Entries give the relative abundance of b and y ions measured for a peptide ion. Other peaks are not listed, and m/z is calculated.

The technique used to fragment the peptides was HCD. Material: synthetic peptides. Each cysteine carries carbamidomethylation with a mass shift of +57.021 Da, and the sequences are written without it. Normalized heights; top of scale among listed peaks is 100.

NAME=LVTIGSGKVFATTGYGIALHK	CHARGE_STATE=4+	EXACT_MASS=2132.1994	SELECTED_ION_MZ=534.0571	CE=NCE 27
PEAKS
147.113 (15) "y1+",
213.160 (58) "b2+",
284.172 (10) "y2+",
314.207 (14) "b3+",
319.703 (7) "y6++",
397.256 (5) "y3+",
401.235 (10) "y7++",
427.292 (2) "b4+",
429.745 (9) "y8++",
468.293 (16) "y4+",
480.269 (14) "y9++",
530.793 (9) "y10++",
550.638 (4) "y16+++",
566.311 (7) "y11++",
569.646 (30) "y17+++",
581.377 (7) "y5+",
607.340 (17) "y18+++",
638.398 (37) "y6+",
639.846 (5) "y12++",
641.023 (96) "y19+++",
674.046 (12) "y20+++",
689.380 (5) "y13++",
748.411 (6) "b15++",
781.938 (5) "y15++",
801.462 (12) "y7+",
825.454 (4) "y16++",
853.965 (100) "y17++",
910.507 (4) "y18++",
959.531 (11) "y9+",
1060.579 (5) "y10+",
1131.616 (2) "y11+",
1278.684 (4) "y12+"

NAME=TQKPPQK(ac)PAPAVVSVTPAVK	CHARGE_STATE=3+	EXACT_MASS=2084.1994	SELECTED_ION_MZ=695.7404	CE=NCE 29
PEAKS
147.113 (7) "y1+",
159.113 (1) "y3++",
230.114 (60) "b2+",
246.181 (4) "y2+",
317.218 (2) "y3+",
358.208 (12) "b3+",
414.271 (52) "y4+",
425.743 (28) "b7++",
455.261 (4) "b4+",
474.269 (13) "b8++",
509.788 (30) "b9++",
515.319 (26) "y5+",
534.327 (49) "y11++",
558.314 (2) "b10++",
593.833 (9) "b11++",
614.387 (18) "y6+",
618.372 (7) "y13++",
643.367 (8) "b12++",
680.373 (8) "b6+",
701.419 (76) "y7+",
703.424 (10) "y14++",
800.488 (63) "y8+",
815.980 (2) "y16++",
850.478 (37) "b7+",
864.506 (46) "y17++",
899.556 (36) "y9+",
928.554 (34) "y18++",
970.593 (15) "y10+",
1018.568 (31) "b9+",
1067.646 (100) "y11+",
1138.683 (5) "y12+",
1186.658 (2) "b11+",
1235.736 (24) "y13+",
1285.726 (4) "b12+"

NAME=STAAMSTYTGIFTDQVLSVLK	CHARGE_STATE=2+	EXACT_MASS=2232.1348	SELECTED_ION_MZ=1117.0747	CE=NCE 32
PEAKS
147.113 (13) "y1+",
189.087 (9) "b2+",
260.124 (59) "b3+",
260.197 (27) "y2+",
331.161 (100) "b4+",
359.265 (9) "y3+",
446.297 (44) "y4+",
462.202 (21) "b5+",
549.234 (5) "b6+",
559.381 (47) "y5+",
650.281 (7) "b7+",
658.450 (18) "y6+",
786.508 (24) "y7+",
901.535 (19) "y8+",
1002.583 (33) "y9+",
1149.651 (94) "y10+",
1262.735 (19) "y11+",
1319.757 (80) "y12+",
1420.805 (72) "y13+",
1583.868 (52) "y14+",
1684.916 (34) "y15+",
1771.948 (34) "y16+",
1902.988 (12) "y17+"

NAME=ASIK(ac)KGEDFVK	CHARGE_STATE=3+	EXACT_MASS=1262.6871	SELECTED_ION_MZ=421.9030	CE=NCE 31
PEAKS
147.113 (45) "y1+",
159.076 (22) "b2+",
246.181 (16) "y2+",
393.250 (21) "y3+",
411.721 (8) "y7++",
496.774 (100) "y8++",
508.277 (12) "y4+",
553.316 (25) "y9++",
596.832 (32) "y10++",
637.319 (6) "y5+",
694.341 (67) "y6+",
822.436 (68) "y7+",
871.452 (1) "b8+",
992.541 (28) "y8+"

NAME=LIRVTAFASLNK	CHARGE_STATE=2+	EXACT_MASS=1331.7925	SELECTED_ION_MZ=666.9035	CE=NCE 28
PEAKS
147.113 (100) "y1+",
261.156 (98) "y2+",
374.240 (17) "y3+",
383.277 (10) "b3+",
436.771 (10) "b8++",
461.272 (25) "y4+",
480.287 (16) "b9++",
532.309 (19) "y5+",
654.430 (14) "b6+",
750.414 (9) "y7+",
801.498 (27) "b7+",
851.462 (8) "y8+",
872.535 (44) "b8+",
950.531 (9) "y9+",
959.567 (53) "b9+",
1072.651 (85) "b10+",
1106.632 (15) "y10+",
1186.694 (40) "b11+"

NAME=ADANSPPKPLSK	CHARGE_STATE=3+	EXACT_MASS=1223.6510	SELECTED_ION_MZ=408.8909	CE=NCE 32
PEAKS
147.113 (29) "y1+",
187.071 (69) "b2+",
234.145 (27) "y2+",
335.218 (10) "y6++",
347.229 (4) "y3+",
383.745 (71) "y7++",
427.261 (18) "y8++",
444.282 (77) "y4+",
484.282 (8) "y9++",
519.801 (9) "y10++",
572.377 (9) "y5+",
577.314 (7) "y11++",
669.429 (65) "y6+",
766.482 (100) "y7+",
853.514 (21) "y8+",
967.557 (5) "y9+"

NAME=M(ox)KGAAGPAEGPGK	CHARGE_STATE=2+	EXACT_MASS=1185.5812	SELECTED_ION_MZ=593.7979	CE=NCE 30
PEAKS
147.113 (8) "y1+",
276.138 (38) "b2+",
301.187 (15) "y3+",
333.159 (11) "b3+",
358.208 (35) "y4+",
404.196 (12) "b4+",
475.233 (11) "b5+",
487.251 (8) "y5+",
520.280 (13) "y12++",
532.255 (5) "b6+",
655.341 (14) "y7+",
700.345 (2) "b8+",
712.362 (42) "y8+",
783.400 (37) "y9+",
829.387 (11) "b9+",
854.437 (23) "y10+",
886.409 (6) "b10+",
911.458 (100) "y11+",
1039.553 (5) "y12+",
1040.483 (2) "b12+"

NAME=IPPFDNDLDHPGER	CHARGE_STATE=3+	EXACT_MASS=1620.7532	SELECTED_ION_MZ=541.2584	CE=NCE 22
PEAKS
211.144 (17) "b2+",
412.206 (1) "y7++",
458.236 (3) "y4+",
526.741 (1) "y9++",
584.255 (1) "y10++",
595.295 (2) "y5+",
657.789 (2) "y11++",
706.315 (100) "y12++",
754.842 (7) "y13++"

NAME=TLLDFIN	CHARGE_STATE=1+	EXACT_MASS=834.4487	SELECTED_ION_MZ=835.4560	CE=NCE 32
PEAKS
133.061 (7) "y1+",
215.139 (100) "b2+",
246.145 (30) "y2+",
328.223 (25) "b3+",
393.213 (6) "y3+",
443.250 (85) "b4+",
590.318 (42) "b5+",
703.403 (6) "b6+"

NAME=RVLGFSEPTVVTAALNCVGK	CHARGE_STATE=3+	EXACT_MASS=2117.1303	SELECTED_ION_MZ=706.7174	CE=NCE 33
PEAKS
147.113 (10) "y1+",
204.134 (15) "y2+",
303.203 (9) "y3+",
369.261 (4) "b3+",
395.216 (2) "b7++",
443.743 (2) "b8++",
463.233 (15) "y4+",
494.267 (10) "b9++",
543.801 (7) "b10++",
573.351 (14) "b5+",
577.276 (34) "y5+",
593.335 (3) "b11++",
643.859 (3) "b12++",
660.383 (9) "b6+",
690.360 (35) "y6+",
761.397 (65) "y7+",
789.425 (100) "b7+",
832.435 (41) "y8+",
886.478 (2) "b8+",
933.482 (57) "y9+",
987.526 (43) "b9+",
1032.551 (26) "y10+",
1086.594 (42) "b10+",
1131.619 (7) "y11+",
1185.663 (12) "b11+"

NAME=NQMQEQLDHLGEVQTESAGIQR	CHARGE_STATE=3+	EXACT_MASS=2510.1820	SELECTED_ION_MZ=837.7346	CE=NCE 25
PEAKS
175.119 (8) "y1+",
243.109 (66) "b2+",
303.178 (9) "y2+",
374.149 (16) "b3+",
416.262 (3) "y3+",
473.283 (22) "y4+",
495.254 (9) "y9++",
502.208 (5) "b4+",
544.320 (14) "y5+",
544.788 (5) "y10++",
631.250 (7) "b5+",
631.352 (31) "y6+",
712.317 (26) "b12++",
759.309 (4) "b6+",
760.395 (27) "y7+",
761.851 (15) "b13++",
762.892 (7) "y14++",
820.405 (22) "y15++",
825.881 (14) "b14++",
861.442 (59) "y8+",
872.393 (4) "b7+",
876.404 (8) "b15++",
876.947 (12) "y16++",
940.977 (7) "y17++",
984.442 (4) "b17++",
989.501 (39) "y9+",
1005.498 (34) "y18++",
1048.471 (3) "b19++",
1069.527 (31) "y19++",
1088.569 (8) "y10+",
1135.047 (100) "y20++",
1217.612 (4) "y11+",
1237.563 (5) "b10+",
1274.634 (11) "y12+",
1294.584 (4) "b11+",
1423.627 (5) "b12+",
1522.695 (5) "b13+"

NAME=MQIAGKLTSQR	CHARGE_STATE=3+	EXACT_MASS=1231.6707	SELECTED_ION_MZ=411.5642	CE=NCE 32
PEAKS
175.119 (17) "y1+",
260.106 (39) "b2+",
303.178 (5) "y2+",
366.722 (16) "y6++",
373.190 (7) "b3+",
390.210 (31) "y3+",
395.233 (23) "y7++",
422.241 (4) "b8++",
430.751 (55) "y8++",
487.293 (25) "y9++",
491.257 (99) "y4+",
501.249 (1) "b5+",
551.322 (2) "y10++",
604.341 (100) "y5+",
732.436 (8) "y6+",
789.458 (37) "y7+",
843.476 (2) "b8+",
860.495 (38) "y8+"

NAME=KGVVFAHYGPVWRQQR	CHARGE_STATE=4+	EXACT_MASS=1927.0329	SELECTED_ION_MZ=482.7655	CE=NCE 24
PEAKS
370.216 (20) "b7++",
442.899 (20) "y10+++",
513.783 (30) "y8++",
548.623 (20) "y13+++",
595.315 (60) "y9++",
600.653 (100) "y15+++",
663.844 (10) "y10++"

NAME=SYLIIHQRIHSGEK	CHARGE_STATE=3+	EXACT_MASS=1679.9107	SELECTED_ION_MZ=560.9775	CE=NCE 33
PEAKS
147.113 (19) "y1+",
251.103 (50) "b2+",
276.155 (2) "y2+",
333.177 (4) "y3+",
364.187 (18) "b3+",
420.209 (13) "y4+",
546.289 (52) "y9++",
557.268 (4) "y5+",
602.831 (60) "y10++",
659.373 (83) "y11++",
715.915 (100) "y12++",
767.910 (4) "b13++",
797.447 (5) "y13++",
954.512 (11) "y8+",
1091.570 (10) "y9+"